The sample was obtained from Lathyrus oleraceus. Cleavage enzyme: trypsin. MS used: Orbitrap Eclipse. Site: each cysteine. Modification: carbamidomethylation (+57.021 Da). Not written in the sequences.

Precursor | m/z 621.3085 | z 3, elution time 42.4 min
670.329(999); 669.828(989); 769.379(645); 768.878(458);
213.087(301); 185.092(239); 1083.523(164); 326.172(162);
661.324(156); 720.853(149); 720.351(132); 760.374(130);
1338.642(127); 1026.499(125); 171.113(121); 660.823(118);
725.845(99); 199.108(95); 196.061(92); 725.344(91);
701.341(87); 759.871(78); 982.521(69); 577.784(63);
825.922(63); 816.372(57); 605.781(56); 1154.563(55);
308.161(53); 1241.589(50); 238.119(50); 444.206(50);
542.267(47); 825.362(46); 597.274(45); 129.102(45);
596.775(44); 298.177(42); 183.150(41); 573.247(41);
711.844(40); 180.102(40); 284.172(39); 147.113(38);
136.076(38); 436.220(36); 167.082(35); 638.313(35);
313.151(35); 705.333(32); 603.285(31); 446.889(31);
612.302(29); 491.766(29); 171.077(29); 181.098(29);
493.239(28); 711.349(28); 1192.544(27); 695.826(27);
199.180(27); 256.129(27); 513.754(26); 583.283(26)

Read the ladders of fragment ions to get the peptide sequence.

The neutral mass of the precursor (m/z 621.3085, 3+) is 1860.904 Da.

y ions, from the C-terminus, starting at water plus a proton (19.018):
y1 147.113: +128.095 = K
y2 284.172: +137.059 = H
y3 444.206: +160.034 = C(+57.02)
y4 573.247: +129.041 = E
y5 701.341: +128.094 = K
y6 816.372: +115.031 = D
y8 1026.499: +210.127 = a gap consistent with L/I + P
y9 1083.523: +57.024 = G
y10 1154.563: +71.040 = A
y11 1241.589: +87.026 = S
y12 1338.642: +97.053 = P
From the end of the y ladder to the whole peptide (MH+): 523.27 = a stretch of undetermined residues

b series, read from the N-terminus, beginning at a proton (1.007):
b2 213.087: +212.080 = a gap consistent with D + P
b3 326.172: +113.085 = L/I

From b 326.172, y 1338.642 and the neutral mass: 198.10 = a gap consistent with P + T

Combined: <gap 212.080>L<gap 198.10>PSAG<gap 210.127>DKECHK. These steps give only the mass of each gap. Mass does not tell L from I, so L stands for either.

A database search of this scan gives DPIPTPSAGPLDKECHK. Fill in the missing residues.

DP accounts for the 212.080 gap (calc. 212.080).
PT accounts for the 198.10 gap (calc. 198.100).
PL accounts for the 210.127 gap (calc. 210.137).
The peptide's calculated mass is 1860.904 Da.

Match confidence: 0.99
Fragment ions: [(129.10, "y1-H2O"), (147.11, "y1"), (171.11, "internal-PT-CO"), (181.10, "internal-PT-H2O"), (185.09, "a2"), (199.11, "internal-PT"), (213.09, "b2"), (238.12, "internal-PSA-H2O"), (256.13, "internal-PSA"), (284.17, "y2"), (298.18, "a3"), (308.16, "b3-H2O"), (313.15, "internal-PSAG"), (326.17, "b3"), (444.21, "y3"), (513.75, "y8 2+"), (542.27, "y9 2+"), (573.25, "y4"), (577.78, "y10 2+"), (612.30, "y11-H2O 2+"), (660.82, "y12-H2O 2+"), (661.32, "y12-H2O 2+ M+1"), (669.83, "y12 2+"), (670.33, "y12 2+ M+1"), (701.34, "y5"), (711.35, "y13-H2O 2+"), (711.84, "y13-NH3 2+"), (720.35, "y13 2+"), (720.85, "y13 2+ M+1"), (759.87, "y14-H2O 2+"), (760.37, "y14-H2O 2+ M+1"), (768.88, "y14 2+"), (769.38, "y14 2+ M+1"), (816.37, "y6"), (1026.50, "y8"), (1083.52, "y9"), (1154.56, "y10"), (1241.59, "y11"), (1338.64, "y12")]